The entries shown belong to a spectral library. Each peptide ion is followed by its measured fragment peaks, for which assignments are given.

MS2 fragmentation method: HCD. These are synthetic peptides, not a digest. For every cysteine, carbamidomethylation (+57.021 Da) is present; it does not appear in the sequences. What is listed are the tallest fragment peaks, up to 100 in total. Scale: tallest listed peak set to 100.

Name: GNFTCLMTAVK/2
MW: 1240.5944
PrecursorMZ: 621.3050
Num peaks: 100
120.081 17 imm. F
127.050 4
130.087 4 y(1)-NH3
147.100 2
147.113 33 y(1)
155.045 7 b(2)-NH3
172.072 47 b(2)
173.093 3 internal TA
173.128 6
199.180 2
201.124 7
207.113 6
221.129 3 internal FT-CO
227.174 2
229.118 3
231.115 2
235.108 7
246.181 10 y(2)
249.121 7 internal FT
274.118 11
291.145 7 a(3)
302.113 3 b(3)-NH3
317.218 13 y(3)
319.140 33 b(3)
334.177 5
375.166 18
385.153 2
392.192 2 a(4)
402.176 7 b(4)-H2O
403.160 15 b(4)-NH3
411.714 4 y(7)(2+)
418.266 29 y(4)
420.187 25 b(4)
462.236 8 y(8)(2+)
508.275 3
520.747 6
521.255 4
526.767 14 y(9)-H2O(2+)
535.266 4
535.772 79 y(9)(2+)
543.269 2
543.600 4
545.178 4
549.307 26 y(5)
562.205 4 b(5)-H2O
563.195 3 b(5)-NH3
575.284 2
577.222 3
580.219 5 b(5)
587.627 2
589.779 2
592.793 6 y(10)(2+)
598.276 2
599.232 8
602.308 2
603.302 10
603.787 64
608.634 2
611.793 4
612.299 100 p-H2O(2+)
615.327 3
627.307 28
633.360 3
639.304 2
658.271 2
662.392 27 y(6)
675.293 2 b(6)-H2O
676.276 7 b(6)-NH3
693.300 5 b(6)
700.841 19
726.356 2
748.384 3
756.362 5
764.867 3
765.364 18
789.312 2
804.395 6
807.308 6 b(7)-NH3
814.406 2
814.898 17
818.437 5
822.422 91 y(7)
824.339 7 b(7)
828.446 2
908.374 3
912.429 2
923.469 90 y(8)
925.395 3 b(8)
961.396 4
978.419 3 b(9)-H2O
979.406 5 b(9)-NH3
996.424 5 b(9)
1041.472 5
1067.501 2 a(10)
1068.536 3
1069.513 4
1070.536 32 y(9)
1077.487 6 b(10)-H2O
1078.466 6 b(10)-NH3
1095.490 11 b(10)
Probability correct: 99%

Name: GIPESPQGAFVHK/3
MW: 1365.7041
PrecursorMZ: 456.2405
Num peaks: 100
110.071 6 imm. H
120.080 4 imm. F
129.102 2 y(1)-H2O
130.086 1 y(1)-NH3
136.075 8
143.117 67 a(2)
147.112 4 y(1)
157.097 9 internal SP-CO
171.112 12 b(2)
175.071 1
175.118 2
183.148 1 internal IP-CO
185.091 6 internal SP
192.099 5
199.107 9 internal PE-CO
211.144 1 internal IP
226.118 1 internal PQ
227.102 17 internal PE
247.615 2
251.149 2
256.128 2
265.657 3 y(4)(2+)
270.126 9
273.133 1
274.662 1
284.171 7 y(2)
298.175 2
298.636 6
301.128 2
301.175 3 y(5)(2+)
312.678 2
314.133 19 internal PES
328.649 2
329.141 12
329.686 4 y(6)(2+)
334.155 1
356.194 2
364.233 3
383.239 5 y(3)
385.203 2 y(7)-NH3(2+)
393.537 3
393.863 19
395.194 2
399.539 100 y(11)(3+)
410.672 4
414.212 2
421.539 3
427.215 2 internal IPES
427.544 33
428.212 13
434.218 2
442.242 8 y(8)(2+)
450.549 4
461.286 3
473.190 2
476.753 4 y(9)-H2O(2+)
479.202 10
485.757 16 y(9)(2+)
512.259 1
520.323 1
525.753 4
527.296 2
530.307 17 y(4)
534.757 2
535.744 9
539.245 2 internal PESPQ
541.274 3 y(10)-H2O(2+)
548.318 4
550.278 3 y(10)(2+)
555.269 1
560.223 4
568.805 1
580.797 2
582.329 3
589.799 8 y(11)-H2O(2+)
591.792 2
592.285 20
596.265 8 internal PESPQG
598.804 80 y(11)(2+)
601.345 3 y(5)
624.349 2
640.311 1
640.811 6
656.292 1
657.275 23
658.365 19 y(6)
667.302 4
683.386 1
711.379 2
749.463 2
769.399 2 y(7)-NH3
786.427 1 y(7)
814.371 2
820.339 6
883.476 14 y(8)
913.439 3
957.393 1
970.507 12 y(9)
1050.493 1
1099.554 3 y(10)
Probability correct: 99%

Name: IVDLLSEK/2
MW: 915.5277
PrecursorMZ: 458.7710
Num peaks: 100
104.053 3
110.071 3
120.081 4
127.087 1
129.102 10 y(1)-H2O
136.076 2
143.118 1
147.113 5 y(1)
147.415 2
147.426 1
166.062 1
171.113 2
173.128 1
175.119 2
183.149 3
185.165 59 a(2)
199.181 3
200.139 4
201.123 3
211.144 5
213.160 25 b(2)
215.139 3
217.137 25
227.175 2
229.118 3
243.134 2
245.132 7
248.161 1
258.145 1 y(2)-H2O
260.107 4
260.196 2
273.134 2
276.156 2 y(2)
282.181 3
284.103 4
296.172 3
301.129 29
309.169 6
310.213 3
312.156 1
312.189 1
318.168 2
319.140 1
326.172 2
328.168 2
328.187 6 b(3)
337.679 2
342.202 2 internal DLL
356.152 2
358.159 1
363.149 2
363.187 8 y(3)
367.187 2
370.152 2
371.157 6
373.191 3
380.208 2
388.161 19
388.188 1
391.688 1
394.221 2
402.731 2
406.695 3
416.723 1
417.222 3
420.691 2
423.296 1
424.538 2
430.730 5
431.261 1
441.223 9
449.695 4
472.325 3
476.271 5 y(4)
483.157 2
492.318 2
509.344 5
520.277 5
524.785 2
548.824 12
565.814 4
574.356 4
585.361 2
589.356 8 y(5)
617.329 9
621.329 2
630.338 4
636.313 1
639.284 1
648.393 7
673.424 35
674.351 15
689.380 1
690.382 2
704.382 100 y(6)
786.507 9
787.436 5
803.451 33 y(7)
832.432 5
886.499 2
Probability correct: 99%